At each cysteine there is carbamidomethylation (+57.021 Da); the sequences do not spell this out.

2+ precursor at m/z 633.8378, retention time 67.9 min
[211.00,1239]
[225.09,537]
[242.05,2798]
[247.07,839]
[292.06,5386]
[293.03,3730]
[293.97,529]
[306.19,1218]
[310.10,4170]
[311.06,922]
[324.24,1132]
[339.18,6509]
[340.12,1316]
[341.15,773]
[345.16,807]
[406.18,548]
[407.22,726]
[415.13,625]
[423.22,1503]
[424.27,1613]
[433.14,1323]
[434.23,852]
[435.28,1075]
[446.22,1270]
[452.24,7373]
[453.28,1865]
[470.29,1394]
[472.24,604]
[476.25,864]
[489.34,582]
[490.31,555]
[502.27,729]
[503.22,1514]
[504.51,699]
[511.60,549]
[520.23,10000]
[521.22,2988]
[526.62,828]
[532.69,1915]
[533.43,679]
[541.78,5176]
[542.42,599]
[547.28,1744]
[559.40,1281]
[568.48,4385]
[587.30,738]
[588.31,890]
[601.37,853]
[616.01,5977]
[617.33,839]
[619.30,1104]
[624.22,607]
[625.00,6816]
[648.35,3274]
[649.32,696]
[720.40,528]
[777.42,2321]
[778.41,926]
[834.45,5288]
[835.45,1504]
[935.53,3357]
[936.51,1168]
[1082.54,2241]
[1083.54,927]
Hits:
#1 IAFTGETTTGRL (prob. 0.99)
Calculated monoisotopic mass: 1265.6616 Da | Backbone bonds with an ion: 8 of 11 | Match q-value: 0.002 | Protein match: Putative aldehyde dehydrogenase AldA (HNR31_001308, A0A7W0BY09) | Position in protein: 236-247 | Neutral mass: 1265.661 Da | Cleavage: one end was not made by the enzyme
What each peak is: 625.00 p-H2O++; 834.45 y8; 541.78 y10++; 568.48 b11++ or y11-H2O++; 935.53 y9; 648.35 y6; 777.42 y7; 1082.54 y10; 547.28 y5; 835.45 y8 M+1; 433.14 b4; 446.22 y4; 936.51 y9 M+1; 619.30 b6; 1083.54 y10 M+1; 778.41 y7 M+1; 601.37 b6-H2O; 345.16 y3; 649.32 y6 M+1; 415.13 b4-H2O; 472.24 b5-H2O; 490.31 b5; 720.40 b7

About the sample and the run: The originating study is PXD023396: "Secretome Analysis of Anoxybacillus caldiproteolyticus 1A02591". Organism: Thermaerobacillus caldiproteolyticus. The sample: strain: 1A02591; material: culture supernatant (secretome); medium: casein medium (0.3% casein, 0.2% yeast extract, artificial seawater, pH 7.5); time: 12 h growth at 55°C; extract: TCA/acetone precipitated proteins, trypsin digest; genome: JAEILW000000000. Enzymatic digestion was performed using trypsin. Spectra from LTQ Orbitrap Elite, fragmentation method CID. Fragment tolerance: 0.5 m/z.